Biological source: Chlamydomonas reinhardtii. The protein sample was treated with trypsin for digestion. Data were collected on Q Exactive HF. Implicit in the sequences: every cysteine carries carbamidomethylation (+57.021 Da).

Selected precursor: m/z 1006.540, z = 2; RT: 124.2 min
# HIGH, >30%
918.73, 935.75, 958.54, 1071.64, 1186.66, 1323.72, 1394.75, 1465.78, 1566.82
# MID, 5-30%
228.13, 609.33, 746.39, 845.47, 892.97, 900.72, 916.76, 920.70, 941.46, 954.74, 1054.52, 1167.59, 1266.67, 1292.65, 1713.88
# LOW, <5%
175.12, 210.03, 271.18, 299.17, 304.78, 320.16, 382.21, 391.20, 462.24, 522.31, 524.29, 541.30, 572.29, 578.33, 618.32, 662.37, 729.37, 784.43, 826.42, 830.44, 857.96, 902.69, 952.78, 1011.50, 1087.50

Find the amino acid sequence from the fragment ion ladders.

The neutral mass calculated from the precursor m/z 1006.540 and charge 2+ is 2011.065 Da.

y ladder, read from the C-terminal end, beginning with water plus a proton (19.018):
y1 175.12: +156.10 = R
y(n) 522.31: +347.19 = a stretch that the mass alone does not identify
y(n) 609.33: +87.02 = S
y(n) 746.39: +137.06 = H
y(n) 845.47: +99.08 = V
y(n) 958.54: +113.07 = L/I
y(n) 1071.64: +113.10 = L/I
y(n) 1186.66: +115.02 = D
y(n) 1323.72: +137.06 = H
y(n) 1394.75: +71.03 = A
y(n) 1465.78: +71.03 = A
y(n) 1566.82: +101.04 = T
y(n) 1713.88: +147.06 = F
Subtracting the last y ion from MH+: 298.19 = a stretch that the mass alone does not identify

b fragments, read from the N-terminus, starting with one proton (1.007):
b(n) 228.13: +227.12 = a gap that may be A + R, or L/I + N, or Q + V (this step gives no order)
b(n) 299.17: +71.04 = A
b(n) 618.32: +319.15 = a gap that may be R + Y (this step gives no order)
b(n) 826.42: +208.10 = a gap that may be A + H (this step gives no order)
b(n) 941.46: +115.04 = D

That gives {227.12}AFTAAHDLLVHS{347.19}R; these steps do not settle the rest. Each L may be isoleucine.

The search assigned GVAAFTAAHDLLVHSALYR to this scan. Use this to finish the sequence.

GVA weighs 227.127, for the gap of 227.12.
ALY weighs 347.185, for the gap of 347.19.
Peptide mass: 2011.064 Da (calculated).

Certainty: confident
Annotated peaks: y1 175.12; b3 228.13; a4 271.18; b4 299.17; int(AAFT) 391.20; y4 522.31; y5 609.33; b7 618.32; y11(2+) 662.37; y6-17 729.37; y6 746.39; b9 826.42; y7 845.47; y16(2+) 892.97; b10 941.46; y8 958.54; b11 1054.52; y9 1071.64; b12 1167.59; y10 1186.66; b13 1266.67; y11 1323.72; y12 1394.75; y13 1465.78; y14 1566.82; y15 1713.88